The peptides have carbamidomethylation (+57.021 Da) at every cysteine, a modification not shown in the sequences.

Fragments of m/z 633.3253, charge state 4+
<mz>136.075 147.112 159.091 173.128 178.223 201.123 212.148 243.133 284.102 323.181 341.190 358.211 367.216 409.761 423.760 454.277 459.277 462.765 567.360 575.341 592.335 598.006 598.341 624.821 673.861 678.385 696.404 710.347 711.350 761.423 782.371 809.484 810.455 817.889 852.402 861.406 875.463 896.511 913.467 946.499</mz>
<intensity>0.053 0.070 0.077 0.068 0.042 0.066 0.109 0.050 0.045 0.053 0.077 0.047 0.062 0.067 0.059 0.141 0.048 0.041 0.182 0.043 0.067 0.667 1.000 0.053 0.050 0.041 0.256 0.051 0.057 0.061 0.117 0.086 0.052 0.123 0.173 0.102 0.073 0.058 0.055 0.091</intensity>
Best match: WNTEDK(+8.01)VSHVSTGGGASLELLEGK(+8.01)
Conf.: 90%
Intensity explained: 35%; Cleavages seen: 8 of 23; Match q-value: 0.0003; Neutral mass: 2529.272 Da; Order not shown by the fragments: W1-K6, V7-A16, G23-K24
Labelled peaks:
* 159.091 = imm W
* 212.148 = y2
* 284.102 = b2-NH3
* 323.181 = y3-H2O
* 341.190 = y3
* 454.277 = y4
* 567.360 = y5
* 678.385 = y6-H2O
* 696.404 = y6
* 782.371 = b6
* 809.484 = y7
* 817.889 = b16++
* 852.402 = b17-H2O++
* 861.406 = b17++
* 896.511 = y8

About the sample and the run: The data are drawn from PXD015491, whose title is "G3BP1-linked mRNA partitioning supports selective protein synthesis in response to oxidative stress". The sample derives from Homo sapiens. Experimental condition: strain: PC-3; material: cells; extract: streptavidin pull-down of APEX-biotinylated proteins; silac mix: light empty-vector APEX control and heavy APEX-G3BP1. The protease used was trypsin. Instrument: Orbitrap Fusion Lumos, HCD.